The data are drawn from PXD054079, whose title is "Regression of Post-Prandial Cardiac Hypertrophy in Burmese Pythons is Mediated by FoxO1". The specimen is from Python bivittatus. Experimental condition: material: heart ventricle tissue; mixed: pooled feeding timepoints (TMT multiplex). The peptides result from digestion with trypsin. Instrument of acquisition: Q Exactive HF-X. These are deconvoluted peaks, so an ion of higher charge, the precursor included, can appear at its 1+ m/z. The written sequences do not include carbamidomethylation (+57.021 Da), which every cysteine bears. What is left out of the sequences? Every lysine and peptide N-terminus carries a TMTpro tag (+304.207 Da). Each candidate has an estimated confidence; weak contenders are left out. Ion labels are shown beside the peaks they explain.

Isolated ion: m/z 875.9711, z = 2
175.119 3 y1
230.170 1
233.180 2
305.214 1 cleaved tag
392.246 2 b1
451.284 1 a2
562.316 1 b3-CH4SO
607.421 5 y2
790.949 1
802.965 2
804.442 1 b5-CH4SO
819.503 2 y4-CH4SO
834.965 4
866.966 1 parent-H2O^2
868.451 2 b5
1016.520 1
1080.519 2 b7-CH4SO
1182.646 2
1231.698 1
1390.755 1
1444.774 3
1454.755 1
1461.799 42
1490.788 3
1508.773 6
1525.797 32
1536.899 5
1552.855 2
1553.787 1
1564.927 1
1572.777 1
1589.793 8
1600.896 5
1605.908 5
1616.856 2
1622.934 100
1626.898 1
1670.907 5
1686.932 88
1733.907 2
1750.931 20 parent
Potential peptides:
1) SSM[Oxidation]LEM[Oxidation]EKR [90%]
Molecular formula: C60[13C]14H129N15[15N]4O24S2; Precursor error: +1.5 ppm; Intensity explained: 11%; Precursor neutral mass: 1749.928 Da; Residues whose order the peaks leave open: S2-E5, M6-E7